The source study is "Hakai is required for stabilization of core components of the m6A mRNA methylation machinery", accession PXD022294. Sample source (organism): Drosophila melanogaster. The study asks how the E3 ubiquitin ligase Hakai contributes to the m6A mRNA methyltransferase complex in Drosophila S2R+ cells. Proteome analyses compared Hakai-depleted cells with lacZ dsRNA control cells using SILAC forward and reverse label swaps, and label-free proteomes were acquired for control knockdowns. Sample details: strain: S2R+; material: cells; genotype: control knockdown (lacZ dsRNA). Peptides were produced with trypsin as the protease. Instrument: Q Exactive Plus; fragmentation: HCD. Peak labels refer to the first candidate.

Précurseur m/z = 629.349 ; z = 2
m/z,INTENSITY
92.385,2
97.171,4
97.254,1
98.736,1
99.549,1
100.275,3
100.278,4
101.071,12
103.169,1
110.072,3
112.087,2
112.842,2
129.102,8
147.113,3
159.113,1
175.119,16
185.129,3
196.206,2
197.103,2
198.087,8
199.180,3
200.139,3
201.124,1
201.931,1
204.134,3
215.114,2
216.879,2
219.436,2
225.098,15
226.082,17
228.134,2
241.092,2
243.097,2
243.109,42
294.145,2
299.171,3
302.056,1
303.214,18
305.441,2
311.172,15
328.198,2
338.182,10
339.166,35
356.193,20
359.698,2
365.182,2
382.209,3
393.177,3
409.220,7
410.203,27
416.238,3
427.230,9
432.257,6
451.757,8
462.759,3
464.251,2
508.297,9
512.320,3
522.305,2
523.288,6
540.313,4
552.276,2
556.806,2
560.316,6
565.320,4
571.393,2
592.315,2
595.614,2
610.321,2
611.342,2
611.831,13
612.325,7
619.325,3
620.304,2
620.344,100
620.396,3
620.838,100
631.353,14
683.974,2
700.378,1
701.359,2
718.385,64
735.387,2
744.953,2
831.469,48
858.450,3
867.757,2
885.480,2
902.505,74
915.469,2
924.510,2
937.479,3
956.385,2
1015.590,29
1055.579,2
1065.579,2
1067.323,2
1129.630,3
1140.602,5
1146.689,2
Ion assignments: y1 = 175.119; y2 = 303.214; y3 = 432.257; y4 = 560.316; y5 = 631.353; y6 = 718.385; y6 2+ = 359.698; y7 = 831.469; y7 2+ = 416.238; y8 = 902.505; y8 2+ = 451.757; y9 = 1015.590; y9 2+ = 508.297; y10 = 1129.630; y10 2+ = 565.320; b2 = 243.109; b3 = 356.193; b4 = 427.230; b5 = 540.313; y6-H2O = 700.378; y6-NH3 = 701.359; y8-NH3 = 885.480; y10-NH3 2+ = 556.806; b2-H2O = 225.098; b2-NH3 = 226.082; b3-H2O = 338.182; b3-NH3 = 339.166; b4-H2O = 409.220; b4-NH3 = 410.203; b5-H2O = 522.305; b5-NH3 = 523.288; b6-NH3 = 610.321; b9-H2O = 937.479; b10-H2O = 1065.579; a1 = 101.071; a2 = 215.114; a3 = 328.198; a5 = 512.320; parent-H2O 2+ = 620.344; parent-NH3 2+ = 620.838; internal IA = 185.129; internal NI-CO = 200.139; internal LS = 201.124; internal NI = 228.134; internal NIA = 299.171; R-NH3 immonium = 112.087
Candidate sequences:
#1 QNIALSAQEKR: 0.99
Mods: none
Calculated mass: 1256.6837 Da
Explained intensity: 83%
Bonds covered: 10 of 10
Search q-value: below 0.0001
Taxon: Drosophila melanogaster
Precursor neutral mass: 1256.683 Da